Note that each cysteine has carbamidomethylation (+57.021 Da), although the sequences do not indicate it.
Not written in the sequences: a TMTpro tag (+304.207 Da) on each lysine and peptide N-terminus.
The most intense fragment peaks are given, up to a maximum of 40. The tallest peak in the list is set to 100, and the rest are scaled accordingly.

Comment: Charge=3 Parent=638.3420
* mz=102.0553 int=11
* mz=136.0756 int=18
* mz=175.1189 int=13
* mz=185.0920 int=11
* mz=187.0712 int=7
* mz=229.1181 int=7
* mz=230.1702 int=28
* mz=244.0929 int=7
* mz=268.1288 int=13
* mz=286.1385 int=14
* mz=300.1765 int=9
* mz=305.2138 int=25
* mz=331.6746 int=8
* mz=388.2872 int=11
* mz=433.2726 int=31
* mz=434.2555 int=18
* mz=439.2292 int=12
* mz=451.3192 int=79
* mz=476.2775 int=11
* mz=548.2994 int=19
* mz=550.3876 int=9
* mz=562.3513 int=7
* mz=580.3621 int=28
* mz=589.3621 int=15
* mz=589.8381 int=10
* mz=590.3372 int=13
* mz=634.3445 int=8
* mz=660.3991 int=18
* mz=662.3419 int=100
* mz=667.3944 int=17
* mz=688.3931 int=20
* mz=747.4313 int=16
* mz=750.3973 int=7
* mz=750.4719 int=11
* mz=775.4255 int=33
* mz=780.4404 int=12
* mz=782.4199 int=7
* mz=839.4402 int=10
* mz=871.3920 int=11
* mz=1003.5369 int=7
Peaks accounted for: 451.3192 y1 +K, 580.3621 y2 +E, 667.3944 y3 +S, 782.4199 y4 +D, 839.4402 y5 +G, 434.2555 b1 +E, 548.2994 b2 +N, 662.3419 b3 +N, 775.4255 b4 +I, 1003.5369 b6 +ID, 562.3513 y2-H2O, 634.3445 a3, 747.4313 a4, 187.0712 DA internal, 229.1181 ID internal, 244.0929 DAG internal, 102.0553 imm(E), 305.2138 cleaved tag
Best candidate: ENNIIDAGDSEK - secure, 99%
PTMs: only the fixed ones | Theoretical neutral mass: 1912.0035 Da | Share of listed intensity explained: 57% | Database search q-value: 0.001 | Neutral mass: 1912.004 Da | Order not shown by the fragments: I5-D6

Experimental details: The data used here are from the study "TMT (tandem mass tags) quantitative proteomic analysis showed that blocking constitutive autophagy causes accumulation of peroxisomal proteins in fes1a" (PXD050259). The sample was sourced from Arabidopsis thaliana. Recorded for this sample: material: seedlings; medium: MS solid medium. The proteins underwent trypsin digestion. Mass spectrometer: Q Exactive HF. Fragmentation method: HCD.